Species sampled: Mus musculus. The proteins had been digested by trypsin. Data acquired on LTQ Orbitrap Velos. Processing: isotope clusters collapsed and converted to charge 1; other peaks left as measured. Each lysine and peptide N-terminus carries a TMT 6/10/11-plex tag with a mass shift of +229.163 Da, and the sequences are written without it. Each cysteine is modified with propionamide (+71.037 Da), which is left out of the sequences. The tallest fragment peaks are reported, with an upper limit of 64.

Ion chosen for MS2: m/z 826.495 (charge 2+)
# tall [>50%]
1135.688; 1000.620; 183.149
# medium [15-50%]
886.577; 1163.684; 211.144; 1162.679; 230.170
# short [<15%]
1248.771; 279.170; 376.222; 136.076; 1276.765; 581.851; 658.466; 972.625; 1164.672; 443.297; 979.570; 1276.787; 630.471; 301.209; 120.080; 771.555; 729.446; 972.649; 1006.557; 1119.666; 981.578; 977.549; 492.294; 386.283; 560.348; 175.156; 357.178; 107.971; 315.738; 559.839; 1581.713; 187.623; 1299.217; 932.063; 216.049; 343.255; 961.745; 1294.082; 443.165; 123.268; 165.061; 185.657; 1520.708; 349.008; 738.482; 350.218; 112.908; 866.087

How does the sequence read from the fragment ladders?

At charge 2+, a precursor m/z of 826.495 gives a neutral mass of 1650.975 Da.

We read the b series from the N-terminus, starting from a proton (1.007):
b1 301.209: +300.202 = A with the terminal +229.16
b2 658.466: +357.257 = K(+229.16)
b3 771.555: +113.089 = L/I
b4 886.577: +115.022 = D
b5 1000.620: +114.043 = N
b6 1163.684: +163.064 = Y
b7 1276.765: +113.081 = L/I
Gap between the last b ion and the whole peptide (MH+, less water): 357.21 = residues not identified by this step

Together the steps give AKLDNYL(357.21 Da), with each open stretch written as its mass. L stands for leucine or isoleucine, which have the same mass.

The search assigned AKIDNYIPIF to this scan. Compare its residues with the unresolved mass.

357.21 Da is PIF, whose residues add up to 357.205.
The whole peptide comes to 1650.975 Da, against 1650.975 measured.

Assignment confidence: near certain, 99%
Fragment annotation:
120.080: immonium F
136.076: immonium Y
183.149: internal IP-CO
211.144: internal IP
230.170: intact tag
279.170: y2
301.209: b1
376.222: y3
630.471: a2
658.466: b2
771.555: b3
886.577: b4
972.625: a5
1000.620: b5
1135.688: a6
1163.684: b6
1248.771: a7
1276.765: b7